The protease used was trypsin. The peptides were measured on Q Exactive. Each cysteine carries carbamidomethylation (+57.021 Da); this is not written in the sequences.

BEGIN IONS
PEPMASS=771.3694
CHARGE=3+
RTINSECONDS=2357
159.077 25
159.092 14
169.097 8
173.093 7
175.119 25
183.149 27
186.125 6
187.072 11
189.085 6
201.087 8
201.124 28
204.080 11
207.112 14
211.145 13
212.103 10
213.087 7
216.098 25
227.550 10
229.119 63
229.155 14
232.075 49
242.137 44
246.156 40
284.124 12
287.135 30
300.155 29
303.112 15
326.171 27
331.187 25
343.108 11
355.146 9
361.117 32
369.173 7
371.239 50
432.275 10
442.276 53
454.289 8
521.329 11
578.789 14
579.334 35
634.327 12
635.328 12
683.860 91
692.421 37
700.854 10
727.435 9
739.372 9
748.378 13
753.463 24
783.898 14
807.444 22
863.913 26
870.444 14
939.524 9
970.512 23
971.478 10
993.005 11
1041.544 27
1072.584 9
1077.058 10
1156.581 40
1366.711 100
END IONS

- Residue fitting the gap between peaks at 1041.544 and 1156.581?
  The gap is 115.037, which matches aspartate (D), residue mass 115.027.

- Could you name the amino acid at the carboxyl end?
  R (arginine).

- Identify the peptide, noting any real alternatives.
  LDASQACAEPLDAYDLHAPVR (firm, 99%)

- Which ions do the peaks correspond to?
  {"y1 +R": 175.119, "y3 +PV": 371.239, "y3 2+": 186.125, "y4 +A": 442.276, "y5 +H": 579.334, "y6 +L": 692.421, "y7 +D": 807.444, "y8 +Y": 970.512, "y9 +A": 1041.544, "y10 +D": 1156.581, "y10 2+": 578.789, "y11 2+ +L": 635.328, "y12 +P": 1366.711, "y12 2+": 683.860, "y13 2+ +E": 748.378, "y14 2+ +A": 783.898, "y15 2+ +C": 863.913, "b2 +LD": 229.119, "b3 +A": 300.155, "y13-H2O 2+": 739.372, "b4-H2O": 369.173, "a2": 201.124, "internal-AS": 159.077, "internal-AP": 169.097, "internal-AE-CO": 173.093, "internal-PL-CO": 183.149, "internal-DA": 187.072, "internal-AE": 201.087, "internal-AC-CO": 204.080, "internal-PL": 211.145, "internal-SQ": 216.098, "internal-AC": 232.075, "internal-ASQ": 287.135, "internal-ACA": 303.112, "internal-PLD": 326.171, "internal-CAE-H2O": 343.108, "internal-CAE": 361.117}

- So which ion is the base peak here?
  m/z 1366.711 represents y12, namely the last 12 residues (PLDAYDLHAPVR), charge 1+.

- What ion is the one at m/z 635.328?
  It is y11 2+ at m/z 635.328: the last 11 residues (LDAYDLHAPVR), charge 2+.

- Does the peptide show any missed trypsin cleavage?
  None.